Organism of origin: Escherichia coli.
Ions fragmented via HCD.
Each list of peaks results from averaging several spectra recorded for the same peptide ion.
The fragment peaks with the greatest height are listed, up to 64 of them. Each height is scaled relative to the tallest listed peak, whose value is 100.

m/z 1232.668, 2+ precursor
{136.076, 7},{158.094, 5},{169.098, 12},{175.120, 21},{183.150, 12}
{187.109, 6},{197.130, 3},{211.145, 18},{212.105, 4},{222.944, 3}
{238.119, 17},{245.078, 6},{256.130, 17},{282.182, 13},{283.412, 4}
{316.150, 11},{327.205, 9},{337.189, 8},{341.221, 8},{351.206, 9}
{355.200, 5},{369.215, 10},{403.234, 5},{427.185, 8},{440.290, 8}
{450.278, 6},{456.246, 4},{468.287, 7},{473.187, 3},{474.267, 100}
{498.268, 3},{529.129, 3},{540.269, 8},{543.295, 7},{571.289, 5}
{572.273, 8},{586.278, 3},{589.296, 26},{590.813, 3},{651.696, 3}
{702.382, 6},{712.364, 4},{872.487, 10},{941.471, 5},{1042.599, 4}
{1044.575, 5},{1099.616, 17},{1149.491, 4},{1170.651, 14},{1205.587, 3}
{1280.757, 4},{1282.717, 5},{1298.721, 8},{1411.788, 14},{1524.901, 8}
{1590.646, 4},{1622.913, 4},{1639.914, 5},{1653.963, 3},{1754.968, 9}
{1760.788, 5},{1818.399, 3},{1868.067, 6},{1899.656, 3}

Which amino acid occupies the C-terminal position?
Arginine, written R.

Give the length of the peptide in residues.
It has 24 residues.

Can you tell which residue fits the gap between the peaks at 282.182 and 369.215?
The spacing of 87.033 matches serine (S), whose residue mass is 87.032.

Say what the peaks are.
175.120 y(1)+; 403.234 y(3)+; 474.267 y(4)+; 589.296 y(5)+; 702.382 y(6)+; 872.487 y(8)+; 1042.599 y(10)+; 1099.616 y(11)+; 1170.651 y(12)+; 1298.721 y(13)+; 1411.788 y(14)+; 1524.901 y(15)+; 1639.914 y(16)+; 1754.968 y(17)+; 211.145 b(2)+; 282.182 b(3)+; 369.215 b(4)+; 468.287 b(5)+; 158.094 y(1)-NH3+; 571.289 y(5)-H2O+; 572.273 y(5)-NH3+; 1622.913 y(16)-NH3+; 351.206 b(4)-H2O+; 450.278 b(5)-H2O+; 183.150 a(2)+; 341.221 a(4)+; 440.290 a(5)+; 169.098 int. PA; 187.109 int. SV; 238.119 int. PAS-H2O; 256.130 int. PAS; 316.150 int. SVE; 355.200 int. PASV; 473.187 int. ELDD

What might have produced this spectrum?
  LPASVELDDLLQAGGIGLLN[Deamidated]AVER [99%]

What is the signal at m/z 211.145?
Identity of m/z 211.145: b(2)+ - the first 2 residues (LP), charge 1+.

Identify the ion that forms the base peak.
That's y(4)+ at m/z 474.267, in other words the last 4 residues (AVER), charge 1+.

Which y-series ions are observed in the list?
y1, y3, y4, y5, y6, y8, y10, y11, y12, y13, y14, y15, y16 and y17.

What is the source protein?
RNA polymerase sigma factor FliA (fliA, P0AEM6), residues 35 to 58.